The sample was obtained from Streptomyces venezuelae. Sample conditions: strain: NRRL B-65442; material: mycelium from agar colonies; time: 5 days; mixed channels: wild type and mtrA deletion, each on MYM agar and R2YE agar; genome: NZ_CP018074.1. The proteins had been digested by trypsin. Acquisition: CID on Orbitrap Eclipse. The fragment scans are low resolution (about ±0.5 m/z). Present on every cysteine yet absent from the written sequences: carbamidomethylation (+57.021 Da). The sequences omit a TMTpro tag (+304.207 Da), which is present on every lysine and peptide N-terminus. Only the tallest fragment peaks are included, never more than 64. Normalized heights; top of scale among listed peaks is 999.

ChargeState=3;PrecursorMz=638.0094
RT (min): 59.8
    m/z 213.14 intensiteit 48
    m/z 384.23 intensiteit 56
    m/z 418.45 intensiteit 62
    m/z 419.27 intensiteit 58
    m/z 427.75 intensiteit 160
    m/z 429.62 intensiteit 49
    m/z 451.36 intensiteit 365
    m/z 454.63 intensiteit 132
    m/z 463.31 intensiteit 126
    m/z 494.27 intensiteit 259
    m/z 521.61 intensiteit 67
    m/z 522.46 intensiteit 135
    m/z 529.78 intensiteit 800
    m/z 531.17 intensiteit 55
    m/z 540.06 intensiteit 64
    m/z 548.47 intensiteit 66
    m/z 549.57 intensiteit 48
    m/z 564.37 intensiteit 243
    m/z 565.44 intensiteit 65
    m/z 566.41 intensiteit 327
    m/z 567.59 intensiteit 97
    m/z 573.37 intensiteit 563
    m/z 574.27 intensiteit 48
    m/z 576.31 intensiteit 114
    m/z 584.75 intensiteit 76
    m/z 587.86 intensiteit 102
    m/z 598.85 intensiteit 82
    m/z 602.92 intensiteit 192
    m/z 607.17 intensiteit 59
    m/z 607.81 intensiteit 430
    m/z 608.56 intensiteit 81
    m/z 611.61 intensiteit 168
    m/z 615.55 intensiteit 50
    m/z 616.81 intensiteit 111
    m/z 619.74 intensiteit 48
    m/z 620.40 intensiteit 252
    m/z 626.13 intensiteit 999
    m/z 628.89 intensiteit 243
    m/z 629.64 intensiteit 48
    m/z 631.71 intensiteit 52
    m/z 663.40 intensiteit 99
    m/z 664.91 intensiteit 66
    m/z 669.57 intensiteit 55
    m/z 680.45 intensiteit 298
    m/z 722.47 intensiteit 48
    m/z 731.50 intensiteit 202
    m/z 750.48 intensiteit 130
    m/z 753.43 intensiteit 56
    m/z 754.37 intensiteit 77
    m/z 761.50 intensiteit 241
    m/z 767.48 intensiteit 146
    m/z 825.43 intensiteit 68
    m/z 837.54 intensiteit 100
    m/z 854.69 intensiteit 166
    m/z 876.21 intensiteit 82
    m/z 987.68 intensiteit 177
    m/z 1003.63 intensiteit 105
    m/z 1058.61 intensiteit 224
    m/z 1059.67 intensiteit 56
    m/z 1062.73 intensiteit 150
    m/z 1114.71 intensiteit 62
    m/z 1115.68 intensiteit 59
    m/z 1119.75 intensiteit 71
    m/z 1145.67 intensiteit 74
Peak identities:
384.23,y4^2
418.45,b1
427.75,y5^2
451.36,y1
463.31,y6^2
494.27,b6^2
529.78,b7^2
548.47,y2-18
564.37,b8-18^2
566.41,y2
567.59,y2 M+1
573.37,b8^2
576.31,y8^2
607.81,b9-18^2
616.81,b9^2
663.40,y3-17
664.91,b10-18^2
680.45,y3
722.47,b11-18^2
731.50,b11^2
750.48,y4-17
761.50,b4
767.48,y4
837.54,y5-17
987.68,b6
1058.61,b7
1059.67,b7 M+1
1145.67,b8
Candidate sequences: {"IIDDPEASSNDK": "near certain"}
PTMs: only the fixed ones; Molecular formula: C69[13C]14H136N16[15N]4O30; Monoisotopic mass: 1911.0082 Da; Precursor error: -1.0 ppm; Intensity explained: 57%; Residues whose order the peaks leave open: I2-D4, P5-E6